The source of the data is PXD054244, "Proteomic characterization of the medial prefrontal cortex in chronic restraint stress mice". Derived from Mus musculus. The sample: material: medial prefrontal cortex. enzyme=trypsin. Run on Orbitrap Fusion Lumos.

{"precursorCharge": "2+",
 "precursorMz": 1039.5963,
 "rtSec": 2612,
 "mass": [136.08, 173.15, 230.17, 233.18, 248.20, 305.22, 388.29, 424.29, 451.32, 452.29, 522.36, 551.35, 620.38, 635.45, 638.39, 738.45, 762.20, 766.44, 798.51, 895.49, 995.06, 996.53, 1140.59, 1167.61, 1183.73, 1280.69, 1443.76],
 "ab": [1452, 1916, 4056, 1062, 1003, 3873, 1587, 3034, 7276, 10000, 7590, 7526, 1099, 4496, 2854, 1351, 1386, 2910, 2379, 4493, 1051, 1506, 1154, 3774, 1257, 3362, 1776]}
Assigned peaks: [(451.32, "y1 +K[TMTpro]"), (522.36, "y2 +A"), (635.45, "y3 +I"), (798.51, "y4 +Y"), (452.29, "b1 +[TMTpro]-F"), (551.35, "b2 +V"), (638.39, "b3 +S"), (766.44, "b4 +Q"), (895.49, "b5 +E"), (996.53, "b6 +T"), (1167.61, "b8 +GN"), (1280.69, "b9 +L"), (1443.76, "b10 +Y"), (620.38, "b3-H2O"), (424.29, "a1"), (738.45, "a4"), (136.08, "immonium Y"), (305.22, "tag ion")]
Rank 1: [TMTpro]-FVSQETGNLYIAK[TMTpro]
Assignment confidence: very strong, 99%
Other contenders: -
Mods: a TMTpro tag on the N-terminus and a TMTpro tag on K13
Elemental formula: C83[13C]14H154N18[15N]4O27
Calculated monoisotopic mass: 2077.1705 Da
Precursor mass error: +3.6 ppm
Intensity explained: 83%
Cleavages seen: 11 of 12
Protein's organism: Mus musculus
Order not shown by the fragments: G7-N8